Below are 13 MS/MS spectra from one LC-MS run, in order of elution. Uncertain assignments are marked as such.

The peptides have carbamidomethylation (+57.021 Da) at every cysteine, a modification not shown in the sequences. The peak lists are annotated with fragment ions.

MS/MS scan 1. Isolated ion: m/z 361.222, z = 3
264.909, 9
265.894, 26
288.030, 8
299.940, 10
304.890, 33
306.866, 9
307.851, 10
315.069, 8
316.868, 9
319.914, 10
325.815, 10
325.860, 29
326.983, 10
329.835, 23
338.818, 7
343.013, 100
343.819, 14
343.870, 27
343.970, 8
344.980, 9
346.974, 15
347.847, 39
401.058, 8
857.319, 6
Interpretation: no peptide assigned

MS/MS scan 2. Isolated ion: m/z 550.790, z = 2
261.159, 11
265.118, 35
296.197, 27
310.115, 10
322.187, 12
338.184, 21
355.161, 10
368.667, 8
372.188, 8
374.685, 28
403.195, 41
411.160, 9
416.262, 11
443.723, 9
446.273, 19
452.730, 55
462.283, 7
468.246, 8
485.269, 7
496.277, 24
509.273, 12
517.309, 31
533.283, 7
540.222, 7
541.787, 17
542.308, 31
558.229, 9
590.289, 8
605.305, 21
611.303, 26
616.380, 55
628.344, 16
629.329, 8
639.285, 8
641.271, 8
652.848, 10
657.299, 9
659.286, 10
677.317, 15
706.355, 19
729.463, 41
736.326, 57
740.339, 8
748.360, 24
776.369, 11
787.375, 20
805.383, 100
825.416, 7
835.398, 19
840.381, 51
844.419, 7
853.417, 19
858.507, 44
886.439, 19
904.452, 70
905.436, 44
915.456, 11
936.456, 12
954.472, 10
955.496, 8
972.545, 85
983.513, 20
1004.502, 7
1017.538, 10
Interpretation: unidentified
A peptide near this m/z would explain some peaks: KNEIVTGIAR, charge 2, m/z 550.82; its peaks: 372.188 (b3), 416.262 (y4), 485.269 (b4), 517.309 (y5), 616.380 (y6), 729.463 (y7), 858.507 (y8), 972.545 (y9)

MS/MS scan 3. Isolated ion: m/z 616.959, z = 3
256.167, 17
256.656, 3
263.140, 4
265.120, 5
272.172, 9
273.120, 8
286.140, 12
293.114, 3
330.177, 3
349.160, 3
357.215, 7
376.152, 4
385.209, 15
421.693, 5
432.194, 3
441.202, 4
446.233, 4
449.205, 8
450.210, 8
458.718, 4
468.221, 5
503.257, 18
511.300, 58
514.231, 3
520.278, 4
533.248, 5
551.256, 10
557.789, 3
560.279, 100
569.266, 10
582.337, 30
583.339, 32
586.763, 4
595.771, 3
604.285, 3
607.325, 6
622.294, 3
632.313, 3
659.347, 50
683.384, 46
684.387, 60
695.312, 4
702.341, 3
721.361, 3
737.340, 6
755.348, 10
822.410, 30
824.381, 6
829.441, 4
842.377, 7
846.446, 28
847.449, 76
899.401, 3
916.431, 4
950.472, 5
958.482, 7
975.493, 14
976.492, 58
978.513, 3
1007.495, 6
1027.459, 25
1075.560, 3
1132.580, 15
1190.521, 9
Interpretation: unknown

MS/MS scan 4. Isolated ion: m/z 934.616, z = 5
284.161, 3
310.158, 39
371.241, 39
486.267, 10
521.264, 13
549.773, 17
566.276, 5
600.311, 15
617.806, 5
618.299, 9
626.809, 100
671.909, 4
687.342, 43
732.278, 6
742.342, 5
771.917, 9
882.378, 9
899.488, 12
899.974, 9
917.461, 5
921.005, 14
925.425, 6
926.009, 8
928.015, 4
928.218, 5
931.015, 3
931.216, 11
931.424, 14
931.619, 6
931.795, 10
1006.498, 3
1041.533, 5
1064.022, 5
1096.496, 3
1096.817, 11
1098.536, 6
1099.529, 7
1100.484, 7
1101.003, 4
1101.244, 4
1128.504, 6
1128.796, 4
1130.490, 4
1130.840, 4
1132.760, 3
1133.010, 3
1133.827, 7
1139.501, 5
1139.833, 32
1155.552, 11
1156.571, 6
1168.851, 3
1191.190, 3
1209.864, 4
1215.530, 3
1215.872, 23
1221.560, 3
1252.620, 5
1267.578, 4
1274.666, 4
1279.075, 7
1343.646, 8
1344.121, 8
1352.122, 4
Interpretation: no peptide assigned

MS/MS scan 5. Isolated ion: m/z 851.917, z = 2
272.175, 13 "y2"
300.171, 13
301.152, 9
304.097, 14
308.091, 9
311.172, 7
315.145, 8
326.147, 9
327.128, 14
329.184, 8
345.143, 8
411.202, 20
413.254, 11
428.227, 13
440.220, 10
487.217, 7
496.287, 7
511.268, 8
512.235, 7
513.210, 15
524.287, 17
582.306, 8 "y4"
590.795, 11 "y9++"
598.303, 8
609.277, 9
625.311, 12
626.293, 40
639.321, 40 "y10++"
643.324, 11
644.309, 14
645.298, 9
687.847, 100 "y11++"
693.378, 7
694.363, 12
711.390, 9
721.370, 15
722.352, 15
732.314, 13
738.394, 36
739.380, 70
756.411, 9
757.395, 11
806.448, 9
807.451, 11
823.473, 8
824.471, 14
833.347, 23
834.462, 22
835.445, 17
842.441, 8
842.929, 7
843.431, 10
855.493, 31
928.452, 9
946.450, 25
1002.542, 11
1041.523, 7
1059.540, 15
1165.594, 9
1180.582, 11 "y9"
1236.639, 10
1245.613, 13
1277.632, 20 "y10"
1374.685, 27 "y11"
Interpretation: AAGEPPPCLIDYFPR
Confidence: probable
Runners-up: none close
Molecular formula: C78H115N19O22S
Monoisotopic mass: 1701.8185 Da

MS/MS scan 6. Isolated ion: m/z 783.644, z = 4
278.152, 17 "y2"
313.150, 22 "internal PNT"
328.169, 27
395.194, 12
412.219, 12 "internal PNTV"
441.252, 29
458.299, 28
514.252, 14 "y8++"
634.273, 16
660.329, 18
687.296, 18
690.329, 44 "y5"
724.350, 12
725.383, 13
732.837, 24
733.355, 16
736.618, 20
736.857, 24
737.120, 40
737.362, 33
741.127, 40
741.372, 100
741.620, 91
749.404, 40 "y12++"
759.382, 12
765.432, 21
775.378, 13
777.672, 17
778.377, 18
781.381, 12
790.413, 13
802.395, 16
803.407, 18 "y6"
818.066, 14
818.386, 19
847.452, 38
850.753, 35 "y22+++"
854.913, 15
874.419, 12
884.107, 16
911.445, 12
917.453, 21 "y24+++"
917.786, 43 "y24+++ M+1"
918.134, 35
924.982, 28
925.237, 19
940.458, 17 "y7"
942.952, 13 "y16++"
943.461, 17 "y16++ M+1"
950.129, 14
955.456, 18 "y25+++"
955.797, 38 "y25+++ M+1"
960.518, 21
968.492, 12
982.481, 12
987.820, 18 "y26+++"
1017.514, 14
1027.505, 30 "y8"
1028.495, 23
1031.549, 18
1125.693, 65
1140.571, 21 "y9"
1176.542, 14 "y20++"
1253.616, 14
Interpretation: VAPNTVVVSNHESNADPFLISHLPWEMK
Confidence: probable
Runners-up: none close
Molecular formula: C141H215N37O42S
Monoisotopic mass: 3130.5546 Da

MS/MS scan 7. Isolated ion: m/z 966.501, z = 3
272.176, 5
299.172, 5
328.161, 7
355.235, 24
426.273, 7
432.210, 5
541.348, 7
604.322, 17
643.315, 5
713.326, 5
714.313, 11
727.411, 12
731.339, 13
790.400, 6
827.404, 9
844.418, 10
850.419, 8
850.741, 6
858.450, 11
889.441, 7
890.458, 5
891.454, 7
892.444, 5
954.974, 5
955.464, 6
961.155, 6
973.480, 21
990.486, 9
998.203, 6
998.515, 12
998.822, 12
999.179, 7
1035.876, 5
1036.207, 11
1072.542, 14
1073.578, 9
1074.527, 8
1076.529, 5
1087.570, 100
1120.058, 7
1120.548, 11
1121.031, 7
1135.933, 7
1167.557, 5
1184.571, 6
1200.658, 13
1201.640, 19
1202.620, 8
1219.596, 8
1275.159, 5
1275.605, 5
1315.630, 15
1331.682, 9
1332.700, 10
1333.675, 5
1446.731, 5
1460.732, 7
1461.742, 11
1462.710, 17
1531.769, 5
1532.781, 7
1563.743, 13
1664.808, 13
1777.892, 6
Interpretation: unknown
A peptide near this m/z would explain some peaks: LNATAEMIPVTWPQFGR, charge 2, m/z 966.00; its peaks: 299.172 (b3), 604.322 (y5), 731.339 (b7), 790.400 (y6), 844.418 (b8), 1087.570 (y9), 1200.658 (y10), 1460.732 (y12), 1531.769 (y13)

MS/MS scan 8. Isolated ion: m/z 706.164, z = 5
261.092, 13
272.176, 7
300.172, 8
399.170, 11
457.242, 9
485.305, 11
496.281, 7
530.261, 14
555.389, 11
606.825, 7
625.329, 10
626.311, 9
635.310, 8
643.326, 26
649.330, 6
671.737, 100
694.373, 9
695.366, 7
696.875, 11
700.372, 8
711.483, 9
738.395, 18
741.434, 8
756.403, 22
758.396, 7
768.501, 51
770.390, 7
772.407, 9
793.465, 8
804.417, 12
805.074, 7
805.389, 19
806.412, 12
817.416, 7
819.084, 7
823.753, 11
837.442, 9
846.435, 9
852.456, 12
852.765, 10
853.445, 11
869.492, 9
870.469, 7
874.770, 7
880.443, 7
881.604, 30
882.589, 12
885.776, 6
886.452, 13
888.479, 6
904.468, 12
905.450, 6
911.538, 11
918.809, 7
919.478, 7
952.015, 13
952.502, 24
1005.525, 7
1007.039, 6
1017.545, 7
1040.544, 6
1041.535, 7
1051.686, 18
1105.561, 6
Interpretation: no peptide assigned

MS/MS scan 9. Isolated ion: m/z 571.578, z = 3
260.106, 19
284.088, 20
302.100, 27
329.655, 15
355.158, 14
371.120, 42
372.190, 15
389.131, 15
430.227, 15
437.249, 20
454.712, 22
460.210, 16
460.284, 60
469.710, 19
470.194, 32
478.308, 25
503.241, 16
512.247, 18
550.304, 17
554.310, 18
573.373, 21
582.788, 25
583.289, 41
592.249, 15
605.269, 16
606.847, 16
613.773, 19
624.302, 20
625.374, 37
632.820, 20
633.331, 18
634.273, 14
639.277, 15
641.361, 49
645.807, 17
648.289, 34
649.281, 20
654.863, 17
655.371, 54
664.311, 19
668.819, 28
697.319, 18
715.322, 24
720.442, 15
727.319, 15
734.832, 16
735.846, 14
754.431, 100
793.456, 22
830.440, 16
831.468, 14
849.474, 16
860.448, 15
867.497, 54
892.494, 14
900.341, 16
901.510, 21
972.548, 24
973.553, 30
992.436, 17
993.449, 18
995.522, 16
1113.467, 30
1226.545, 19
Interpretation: unidentified

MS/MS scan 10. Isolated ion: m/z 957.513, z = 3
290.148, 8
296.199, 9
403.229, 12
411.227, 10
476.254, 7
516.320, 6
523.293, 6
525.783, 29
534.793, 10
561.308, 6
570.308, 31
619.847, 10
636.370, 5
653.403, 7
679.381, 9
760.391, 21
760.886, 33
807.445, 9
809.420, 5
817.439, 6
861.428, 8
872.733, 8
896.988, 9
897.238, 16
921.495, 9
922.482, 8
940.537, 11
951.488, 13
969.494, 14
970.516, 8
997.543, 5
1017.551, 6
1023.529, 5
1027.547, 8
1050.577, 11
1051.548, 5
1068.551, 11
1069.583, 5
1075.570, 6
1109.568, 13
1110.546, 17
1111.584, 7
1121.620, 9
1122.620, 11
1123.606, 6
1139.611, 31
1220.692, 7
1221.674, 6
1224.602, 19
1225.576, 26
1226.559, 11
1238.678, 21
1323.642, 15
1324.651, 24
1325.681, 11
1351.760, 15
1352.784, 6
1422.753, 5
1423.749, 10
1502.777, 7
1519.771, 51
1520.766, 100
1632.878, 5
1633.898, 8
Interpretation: none found

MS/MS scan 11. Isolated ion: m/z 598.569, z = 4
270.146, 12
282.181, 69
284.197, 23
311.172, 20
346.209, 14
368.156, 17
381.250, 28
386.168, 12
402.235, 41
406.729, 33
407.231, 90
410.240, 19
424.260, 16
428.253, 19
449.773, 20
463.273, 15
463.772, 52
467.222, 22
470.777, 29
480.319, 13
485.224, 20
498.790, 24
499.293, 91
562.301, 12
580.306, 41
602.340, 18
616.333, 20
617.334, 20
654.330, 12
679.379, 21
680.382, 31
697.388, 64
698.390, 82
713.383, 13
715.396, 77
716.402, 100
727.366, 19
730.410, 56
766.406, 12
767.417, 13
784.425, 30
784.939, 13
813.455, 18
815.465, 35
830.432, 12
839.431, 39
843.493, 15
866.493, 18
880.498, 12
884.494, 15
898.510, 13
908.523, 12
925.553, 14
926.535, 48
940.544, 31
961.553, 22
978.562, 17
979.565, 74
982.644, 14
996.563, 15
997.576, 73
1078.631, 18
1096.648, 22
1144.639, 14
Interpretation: unassigned

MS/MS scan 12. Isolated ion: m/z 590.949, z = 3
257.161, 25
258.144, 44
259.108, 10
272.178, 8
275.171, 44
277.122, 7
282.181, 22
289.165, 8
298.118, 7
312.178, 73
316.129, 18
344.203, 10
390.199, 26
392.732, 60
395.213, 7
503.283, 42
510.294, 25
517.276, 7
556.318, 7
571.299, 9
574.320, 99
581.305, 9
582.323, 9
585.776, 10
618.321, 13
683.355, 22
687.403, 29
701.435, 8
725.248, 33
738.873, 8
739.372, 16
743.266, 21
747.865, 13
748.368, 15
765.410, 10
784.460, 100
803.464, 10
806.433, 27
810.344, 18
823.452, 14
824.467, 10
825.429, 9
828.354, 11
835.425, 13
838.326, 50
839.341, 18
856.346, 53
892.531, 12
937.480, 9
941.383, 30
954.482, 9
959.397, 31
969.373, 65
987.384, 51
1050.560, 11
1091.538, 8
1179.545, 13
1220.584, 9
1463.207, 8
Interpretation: unknown

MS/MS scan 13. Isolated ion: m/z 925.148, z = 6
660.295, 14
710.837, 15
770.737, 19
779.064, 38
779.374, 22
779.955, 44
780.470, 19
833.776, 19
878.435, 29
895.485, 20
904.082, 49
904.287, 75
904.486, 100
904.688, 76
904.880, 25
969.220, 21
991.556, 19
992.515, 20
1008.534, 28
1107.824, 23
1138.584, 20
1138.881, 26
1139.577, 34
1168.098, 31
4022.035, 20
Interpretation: unassigned

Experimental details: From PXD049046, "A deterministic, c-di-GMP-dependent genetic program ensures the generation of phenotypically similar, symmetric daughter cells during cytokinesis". The sample was sourced from Myxococcus xanthus. Conditions of this sample: material: cells; treatment: biotin 100 µM and cephalexin 35 µg/ml; time: 4 h; medium: 1% CTT liquid medium; extract: streptavidin enrichment of biotinylated proteins, on-bead tryptic digest. Proteolysis was carried out with trypsin. Instrument: Orbitrap Exploris 480 (fragmentation by HCD).